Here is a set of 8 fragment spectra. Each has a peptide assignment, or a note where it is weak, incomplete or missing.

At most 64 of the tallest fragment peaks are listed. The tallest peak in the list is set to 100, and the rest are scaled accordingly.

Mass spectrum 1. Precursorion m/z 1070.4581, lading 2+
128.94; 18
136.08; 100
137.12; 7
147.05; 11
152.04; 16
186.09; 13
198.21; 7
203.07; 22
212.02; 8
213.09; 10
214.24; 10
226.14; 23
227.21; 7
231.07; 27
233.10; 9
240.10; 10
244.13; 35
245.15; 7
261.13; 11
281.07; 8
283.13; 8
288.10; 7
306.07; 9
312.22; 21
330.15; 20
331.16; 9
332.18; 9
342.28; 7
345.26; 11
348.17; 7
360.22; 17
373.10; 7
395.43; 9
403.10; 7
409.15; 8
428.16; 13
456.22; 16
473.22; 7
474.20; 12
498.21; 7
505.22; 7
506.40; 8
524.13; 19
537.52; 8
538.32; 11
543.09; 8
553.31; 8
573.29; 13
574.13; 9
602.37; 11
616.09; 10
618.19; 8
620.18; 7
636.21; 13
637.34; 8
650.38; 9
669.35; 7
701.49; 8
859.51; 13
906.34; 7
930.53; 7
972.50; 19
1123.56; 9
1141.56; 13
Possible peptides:
1. TEENVSDGS[Phospho]PNAGTVEQTPK - high, 90%
2. TEENVS[Phospho]DGSPNAGTVEQTPK - very low, 10%
The fragments leave the site open.
Protein match: Cyclin-dependent kinase inhibitor 1B (Cdkn1b, P46414)
Protein positions: 170-189
Labelled peaks, assuming the first:
y1	147.05
a2	203.07
b2-H2O	213.09
y2-H2O	226.14
b2	231.07
y2	244.13
b3-H2O	342.28
y3	345.26
b3	360.22
b4-H2O	456.22
y4	473.22
b4	474.20
b5	573.29
y5	602.37
y6	701.49
y8	859.51
y9	930.53
y11-H2O	1123.56
y11	1141.56

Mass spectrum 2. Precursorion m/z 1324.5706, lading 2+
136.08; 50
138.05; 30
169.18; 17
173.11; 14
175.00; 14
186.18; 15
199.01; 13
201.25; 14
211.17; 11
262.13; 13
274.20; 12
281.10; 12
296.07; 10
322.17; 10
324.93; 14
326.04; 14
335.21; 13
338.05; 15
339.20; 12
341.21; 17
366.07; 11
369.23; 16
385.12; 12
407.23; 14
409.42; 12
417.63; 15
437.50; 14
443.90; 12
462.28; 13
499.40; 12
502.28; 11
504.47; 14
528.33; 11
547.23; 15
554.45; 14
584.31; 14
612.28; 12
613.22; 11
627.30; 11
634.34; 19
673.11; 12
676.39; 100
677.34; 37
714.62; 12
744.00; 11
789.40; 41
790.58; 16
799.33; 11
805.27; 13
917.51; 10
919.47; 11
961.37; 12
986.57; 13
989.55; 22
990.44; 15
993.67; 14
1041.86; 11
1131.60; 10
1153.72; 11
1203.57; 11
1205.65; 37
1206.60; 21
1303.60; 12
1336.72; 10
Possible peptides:
1. LS[Phospho]YASAESLET[Phospho]MSEAELPLGFSR - low, 40%
2. LS[Phospho]YASAES[Phospho]LETMSEAELPLGFSR - very low, 25%
3. LSY[Phospho]ASAESLET[Phospho]MSEAELPLGFSR - very low, 10%
4. LSYAS[Phospho]AESLET[Phospho]MSEAELPLGFSR - very low, 10%
5. something else - very low, 15%
The fragments leave the site open.
Labelled peaks, assuming the first:
Imm-Y	136.08
y1	175.00
y2	262.13
b2	281.10
b5-H2O	584.31
y6	676.39
y6 13C	677.34
y7	789.40
y7 13C	790.58
y9	989.55
y9 13C	990.44
b10	1131.60
y11	1205.65
y11 13C	1206.60
y12	1336.72

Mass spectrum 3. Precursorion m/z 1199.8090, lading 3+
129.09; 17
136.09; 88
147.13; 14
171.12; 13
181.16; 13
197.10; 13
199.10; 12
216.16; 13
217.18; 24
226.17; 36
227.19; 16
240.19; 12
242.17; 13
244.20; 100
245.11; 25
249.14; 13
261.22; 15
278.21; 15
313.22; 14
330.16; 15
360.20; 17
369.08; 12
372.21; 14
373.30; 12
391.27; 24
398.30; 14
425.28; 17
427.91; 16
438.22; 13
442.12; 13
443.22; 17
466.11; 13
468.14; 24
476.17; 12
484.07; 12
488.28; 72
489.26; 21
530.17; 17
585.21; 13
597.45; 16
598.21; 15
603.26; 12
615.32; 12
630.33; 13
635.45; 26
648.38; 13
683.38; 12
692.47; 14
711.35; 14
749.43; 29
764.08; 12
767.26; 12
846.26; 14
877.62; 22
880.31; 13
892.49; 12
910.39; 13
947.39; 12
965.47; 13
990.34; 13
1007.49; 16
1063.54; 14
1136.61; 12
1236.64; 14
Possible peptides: unknown

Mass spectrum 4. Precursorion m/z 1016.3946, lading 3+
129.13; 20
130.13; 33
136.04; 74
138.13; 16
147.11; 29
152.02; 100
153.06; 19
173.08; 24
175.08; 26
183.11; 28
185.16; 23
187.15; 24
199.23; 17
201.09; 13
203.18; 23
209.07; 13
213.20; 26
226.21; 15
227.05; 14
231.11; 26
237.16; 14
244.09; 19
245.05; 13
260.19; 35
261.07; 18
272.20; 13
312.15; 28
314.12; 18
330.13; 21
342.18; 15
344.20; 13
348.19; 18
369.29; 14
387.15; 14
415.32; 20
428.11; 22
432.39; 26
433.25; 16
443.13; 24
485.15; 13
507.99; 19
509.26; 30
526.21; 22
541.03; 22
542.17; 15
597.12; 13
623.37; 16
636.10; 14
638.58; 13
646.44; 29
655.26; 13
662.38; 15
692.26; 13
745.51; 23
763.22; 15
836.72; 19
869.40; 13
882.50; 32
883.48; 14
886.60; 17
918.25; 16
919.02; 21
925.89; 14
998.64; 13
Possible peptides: none found

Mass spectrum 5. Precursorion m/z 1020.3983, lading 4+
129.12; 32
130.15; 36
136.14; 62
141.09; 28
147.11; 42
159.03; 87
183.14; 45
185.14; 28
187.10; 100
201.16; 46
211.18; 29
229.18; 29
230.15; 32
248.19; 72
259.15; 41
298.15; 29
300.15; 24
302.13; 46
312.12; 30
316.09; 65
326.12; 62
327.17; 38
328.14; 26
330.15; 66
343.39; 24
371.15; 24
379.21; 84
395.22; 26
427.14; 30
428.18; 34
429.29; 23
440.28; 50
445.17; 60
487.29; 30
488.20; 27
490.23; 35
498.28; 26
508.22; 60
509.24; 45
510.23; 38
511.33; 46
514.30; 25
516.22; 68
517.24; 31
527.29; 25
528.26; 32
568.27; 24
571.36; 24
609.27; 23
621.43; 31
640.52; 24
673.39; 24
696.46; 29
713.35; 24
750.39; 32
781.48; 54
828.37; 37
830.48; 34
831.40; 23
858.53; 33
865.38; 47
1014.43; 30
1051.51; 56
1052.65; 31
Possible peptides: no confident match

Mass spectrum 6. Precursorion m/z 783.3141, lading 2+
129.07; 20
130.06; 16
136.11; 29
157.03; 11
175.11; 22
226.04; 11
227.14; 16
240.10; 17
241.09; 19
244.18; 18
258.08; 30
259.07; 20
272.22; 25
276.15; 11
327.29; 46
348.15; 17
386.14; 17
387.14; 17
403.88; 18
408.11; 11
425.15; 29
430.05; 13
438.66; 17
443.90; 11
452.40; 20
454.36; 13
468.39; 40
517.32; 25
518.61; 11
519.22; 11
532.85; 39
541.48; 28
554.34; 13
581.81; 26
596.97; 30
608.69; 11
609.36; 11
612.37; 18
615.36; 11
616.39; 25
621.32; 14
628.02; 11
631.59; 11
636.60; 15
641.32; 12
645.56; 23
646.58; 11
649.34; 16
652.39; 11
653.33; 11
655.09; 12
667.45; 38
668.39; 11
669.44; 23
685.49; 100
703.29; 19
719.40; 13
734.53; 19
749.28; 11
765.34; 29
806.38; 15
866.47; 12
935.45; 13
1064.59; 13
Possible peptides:
1. SRT[Phospho]PSASHEEQQE - very high, 98%
Protein match: Small glutamine-rich tetratricopeptide repeat-containing protein alpha (Sgta, Q8BJU0)
Protein positions: 303-315
Labelled peaks:
b2-H2O	226.04
y3	403.88
b9-H3PO4++	468.39
y4	532.85
b11-H3PO4++	596.97

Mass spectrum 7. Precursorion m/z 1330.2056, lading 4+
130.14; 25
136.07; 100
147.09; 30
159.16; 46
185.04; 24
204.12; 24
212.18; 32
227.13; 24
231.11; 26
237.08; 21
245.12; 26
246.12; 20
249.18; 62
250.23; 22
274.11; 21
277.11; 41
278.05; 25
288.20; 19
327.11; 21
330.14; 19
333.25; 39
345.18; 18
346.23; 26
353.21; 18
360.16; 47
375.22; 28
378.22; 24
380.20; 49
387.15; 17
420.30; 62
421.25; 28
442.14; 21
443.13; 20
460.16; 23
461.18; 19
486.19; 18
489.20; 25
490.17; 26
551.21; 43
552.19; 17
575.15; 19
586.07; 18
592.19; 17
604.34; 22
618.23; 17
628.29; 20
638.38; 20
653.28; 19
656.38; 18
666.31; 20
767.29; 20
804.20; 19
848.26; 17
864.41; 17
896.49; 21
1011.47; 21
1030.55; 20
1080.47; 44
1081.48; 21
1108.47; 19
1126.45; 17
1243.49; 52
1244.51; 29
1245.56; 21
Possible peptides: unknown

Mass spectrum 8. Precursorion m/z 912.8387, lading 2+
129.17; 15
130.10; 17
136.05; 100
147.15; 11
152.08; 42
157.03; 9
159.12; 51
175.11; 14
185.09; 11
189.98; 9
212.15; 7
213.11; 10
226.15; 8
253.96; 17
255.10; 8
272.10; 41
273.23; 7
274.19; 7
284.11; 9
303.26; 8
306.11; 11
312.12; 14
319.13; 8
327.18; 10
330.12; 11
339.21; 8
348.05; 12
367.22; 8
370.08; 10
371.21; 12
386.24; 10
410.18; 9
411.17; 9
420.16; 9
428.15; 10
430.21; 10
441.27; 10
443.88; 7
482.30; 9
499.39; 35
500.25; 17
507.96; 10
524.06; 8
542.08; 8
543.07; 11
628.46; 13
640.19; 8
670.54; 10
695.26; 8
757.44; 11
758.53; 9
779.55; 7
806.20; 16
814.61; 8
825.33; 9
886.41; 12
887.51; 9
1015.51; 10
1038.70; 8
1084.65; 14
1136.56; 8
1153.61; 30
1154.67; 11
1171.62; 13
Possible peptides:
1. SS[Phospho]DWSS[Phospho]EEEEPVRK - moderate, 65%
2. S[Phospho]SDWSS[Phospho]EEEEPVRK - very low, 20%
3. SS[Phospho]DWS[Phospho]SEEEEPVRK - very low, 5%
4. SSDWS[Phospho]S[Phospho]EEEEPVRK - very low, 5%
The fragments leave the site open.
Protein match: Atlastin-1 (Atl1, Q8BH66)
Protein positions: 18-31
Labelled peaks, assuming the first:
y1-H2O	129.17
y1-NH3	130.10
y1	147.15
b2-H3PO4	157.03
Imm-W	159.12
b2	255.10
b3-H3PO4	272.10
y2	303.26
b3	370.08
y7++	443.88
y4-NH3	482.30
y4	499.39
y5	628.46
y6	757.44
y7	886.41
y8	1015.51
y9-H3PO4	1084.65
y10-H3PO4	1171.62

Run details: The specimen is from Mus musculus. What were the spectra measured on? Orbitrap Fusion Lumos. The fragment scans are low resolution (about ±0.5 m/z).